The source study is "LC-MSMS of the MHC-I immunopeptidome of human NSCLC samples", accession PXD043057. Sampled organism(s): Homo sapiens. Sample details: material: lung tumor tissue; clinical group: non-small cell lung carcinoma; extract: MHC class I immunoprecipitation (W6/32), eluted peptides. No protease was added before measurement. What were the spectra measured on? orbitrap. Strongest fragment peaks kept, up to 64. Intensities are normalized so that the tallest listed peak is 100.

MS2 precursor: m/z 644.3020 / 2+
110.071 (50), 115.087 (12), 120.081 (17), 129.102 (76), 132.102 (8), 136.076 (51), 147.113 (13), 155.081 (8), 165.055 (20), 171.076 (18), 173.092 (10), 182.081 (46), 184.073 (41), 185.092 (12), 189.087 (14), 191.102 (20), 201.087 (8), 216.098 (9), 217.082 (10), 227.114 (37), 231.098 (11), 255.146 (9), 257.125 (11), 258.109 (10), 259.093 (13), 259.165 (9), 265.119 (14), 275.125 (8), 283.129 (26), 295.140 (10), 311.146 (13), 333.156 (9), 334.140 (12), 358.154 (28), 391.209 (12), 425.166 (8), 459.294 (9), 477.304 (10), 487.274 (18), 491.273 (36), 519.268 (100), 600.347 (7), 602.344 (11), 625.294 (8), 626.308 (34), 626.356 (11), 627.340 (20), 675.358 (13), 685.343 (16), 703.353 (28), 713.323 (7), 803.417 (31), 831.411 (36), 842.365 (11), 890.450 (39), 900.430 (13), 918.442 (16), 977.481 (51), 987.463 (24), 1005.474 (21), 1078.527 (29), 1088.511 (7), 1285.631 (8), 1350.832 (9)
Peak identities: 182.081 y1+, 283.129 y2+, 391.209 b3+, 519.268 b4+, 703.353 b6+, 831.411 b7+, 918.442 b8+, 1005.474 b9+, 265.119 y2-H2O+, 227.114 b2-NH3+, 685.343 b6-H2O+, 900.430 b8-H2O+, 987.463 b9-H2O+, 1088.511 b10-H2O+, 491.273 a4+, 675.358 a6+, 803.417 a7+, 890.450 a8+, 977.481 a9+, 120.081 Imm-F, 136.076 Imm-Y
Assignment: SRFQPSQSSTY
Confidence in the match: 0.99
Next best: none
Mods: none; Chemical formula: C55H82N16O20; Monoisotopic mass: 1286.5891 Da; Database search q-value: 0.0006; Source protein: Cathepsin E (CTSE, P14091); Location: 118-128